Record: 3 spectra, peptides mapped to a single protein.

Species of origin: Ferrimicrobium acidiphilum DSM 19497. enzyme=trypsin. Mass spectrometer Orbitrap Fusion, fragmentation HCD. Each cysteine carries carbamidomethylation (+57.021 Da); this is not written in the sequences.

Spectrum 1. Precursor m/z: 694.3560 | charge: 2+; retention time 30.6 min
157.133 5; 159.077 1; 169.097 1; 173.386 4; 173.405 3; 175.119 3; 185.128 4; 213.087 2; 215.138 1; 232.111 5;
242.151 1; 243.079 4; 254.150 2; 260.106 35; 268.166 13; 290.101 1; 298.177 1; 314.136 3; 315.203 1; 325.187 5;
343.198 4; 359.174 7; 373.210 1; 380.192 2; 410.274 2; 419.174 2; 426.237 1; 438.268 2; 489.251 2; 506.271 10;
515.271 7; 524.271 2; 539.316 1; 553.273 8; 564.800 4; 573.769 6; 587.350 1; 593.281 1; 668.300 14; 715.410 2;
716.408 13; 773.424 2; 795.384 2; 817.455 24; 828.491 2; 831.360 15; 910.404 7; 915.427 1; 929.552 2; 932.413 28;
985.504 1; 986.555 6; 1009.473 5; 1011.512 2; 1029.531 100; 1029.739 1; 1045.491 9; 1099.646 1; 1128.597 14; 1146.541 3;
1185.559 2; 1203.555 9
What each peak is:
y9 1029.53
b2 260.11
y7 817.46
y10 1128.60
y6 716.41
y4 506.27
y9 2+ 515.27
b3 359.17
a2 232.11
y10 2+ 564.80
int. PDT 314.14
y1 175.12
int. PD 213.09
int. PDTPI 524.27
Possible identities: {"VCVPDTPIPYAR": "secure"}

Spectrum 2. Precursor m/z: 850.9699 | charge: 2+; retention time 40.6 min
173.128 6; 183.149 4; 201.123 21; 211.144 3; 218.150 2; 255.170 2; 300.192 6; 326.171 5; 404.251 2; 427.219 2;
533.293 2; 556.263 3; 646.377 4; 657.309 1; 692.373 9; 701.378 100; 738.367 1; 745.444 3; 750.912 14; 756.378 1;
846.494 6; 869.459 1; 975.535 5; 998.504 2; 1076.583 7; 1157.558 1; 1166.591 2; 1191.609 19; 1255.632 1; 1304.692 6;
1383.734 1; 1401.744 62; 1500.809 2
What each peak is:
y13 2+ 701.38
y13 1401.74
b2 201.12
y11 1191.61
y14 2+ 750.91
y13-H2O 2+ 692.37
y10 1076.58
y12 1304.69
a2 173.13
b3 300.19
y8 846.49
int. PLD 326.17
y9 975.54
int. PL-CO 183.15
y6 646.38
int. PL 211.14
y7 745.44
int. PLDTE 556.26
y4 404.25
y5 533.29
y14 1500.81
int. PLDT 427.22
y2 218.15
int. PLDTET 657.31
y13-H2O 1383.73
Possible identities: {"SLVPLDTETVLESVAK": "secure"}

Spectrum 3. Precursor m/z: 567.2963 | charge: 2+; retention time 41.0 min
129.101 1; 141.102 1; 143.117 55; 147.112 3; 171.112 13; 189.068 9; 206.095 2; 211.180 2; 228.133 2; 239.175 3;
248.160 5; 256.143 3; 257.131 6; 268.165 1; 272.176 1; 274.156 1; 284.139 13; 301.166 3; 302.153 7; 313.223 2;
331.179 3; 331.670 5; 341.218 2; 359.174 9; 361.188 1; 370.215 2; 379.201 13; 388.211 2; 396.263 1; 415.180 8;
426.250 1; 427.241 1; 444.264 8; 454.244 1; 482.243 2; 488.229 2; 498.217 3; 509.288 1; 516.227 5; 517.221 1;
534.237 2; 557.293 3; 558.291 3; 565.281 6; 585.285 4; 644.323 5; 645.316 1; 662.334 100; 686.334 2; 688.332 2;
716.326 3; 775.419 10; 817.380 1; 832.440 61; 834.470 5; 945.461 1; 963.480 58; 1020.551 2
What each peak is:
y5 662.33
y7 832.44
y8 963.48
a2 143.12
b2 171.11
b3-H2O 284.14
y3 379.20
y6 775.42
int. MG 189.07
b4 359.17
int. PWM 415.18
b3 302.15
y4 565.28
y2 248.16
y5-H2O 644.32
int. PWMT 516.23
y5 2+ 331.67
a4 331.18
y1 147.11
precursor-H2O 2+ 558.29
y8 2+ 482.24
y6 2+ 388.21
int. GLP 268.17
y1-H2O 129.10
y8-H2O 945.46
a3 274.16
y5-NH3 645.32
b5-H2O 454.24
y3-H2O 361.19
Possible identities: {"GIMGLPWMTK": "secure"}

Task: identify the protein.
Acetoin:2,6-dichlorophenolindophenol oxidoreductase subunit beta (acoB, A0A0D8FYN8).

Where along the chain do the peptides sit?
GIMGLPWMTK (187-196), SLVPLDTETVLESVAK (258-273), VCVPDTPIPYAR (312-323).

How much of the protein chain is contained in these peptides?
Out of 345 residues, 38; that is 11%.